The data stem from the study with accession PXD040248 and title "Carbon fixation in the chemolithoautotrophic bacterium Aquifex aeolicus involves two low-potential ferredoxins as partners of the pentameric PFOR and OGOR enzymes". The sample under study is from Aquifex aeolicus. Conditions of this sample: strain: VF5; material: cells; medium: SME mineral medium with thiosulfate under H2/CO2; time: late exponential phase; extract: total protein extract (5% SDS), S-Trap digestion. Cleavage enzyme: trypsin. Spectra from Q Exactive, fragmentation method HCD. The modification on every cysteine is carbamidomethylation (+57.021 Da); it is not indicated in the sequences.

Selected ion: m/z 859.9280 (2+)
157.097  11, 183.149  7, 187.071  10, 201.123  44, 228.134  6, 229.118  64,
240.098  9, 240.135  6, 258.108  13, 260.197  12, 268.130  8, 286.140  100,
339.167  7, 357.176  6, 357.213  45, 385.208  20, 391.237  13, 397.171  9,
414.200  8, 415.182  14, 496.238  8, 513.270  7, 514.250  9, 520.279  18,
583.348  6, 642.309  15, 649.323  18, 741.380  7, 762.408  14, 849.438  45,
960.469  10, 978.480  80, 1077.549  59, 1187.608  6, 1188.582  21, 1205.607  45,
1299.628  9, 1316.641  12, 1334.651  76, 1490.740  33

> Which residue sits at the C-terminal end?
Lysine, i.e. K.

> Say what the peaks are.
260.197 is y2+; 391.237 is y3+; 520.279 is y4+; 649.323 is y5+; 762.408 is y6+; 849.438 is y7+; 978.480 is y8+; 1077.549 is y9+; 1205.607 is y10+; 1334.651 is y11+; 1490.740 is y13+; 229.118 is b2+; 286.140 is b3+; 385.208 is b4+; 514.250 is b5+; 642.309 is b6+; 741.380 is b7+; 960.469 is y8-H2O+; 1187.608 is y10-H2O+; 1188.582 is y10-NH3+; 1316.641 is y11-H2O+; 268.130 is b3-H2O+; 496.238 is b5-H2O+; 201.123 is a2+; 357.213 is a4+; 157.097 is internal GV; 187.071 is internal EG; 228.134 is internal QV; 240.098 is internal EQ-H2O; 258.108 is internal EQ; 339.167 is internal VEQ-H2O; 357.176 is internal VEQ; 414.200 is internal GVEQ; 415.182 is internal EGVE

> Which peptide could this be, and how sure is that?
  VEGVEQVESLEEMLK (prob. 99%)

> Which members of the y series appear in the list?
y2, y3, y4, y5, y6, y7, y8, y9, y10, y11 and y13.

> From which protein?
TIGR00725 family protein (aq_134, O66531), residues 127 to 141.

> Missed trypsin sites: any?
Missed cleavages: none.

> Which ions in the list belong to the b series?
b2, b3, b4, b5, b6 and b7.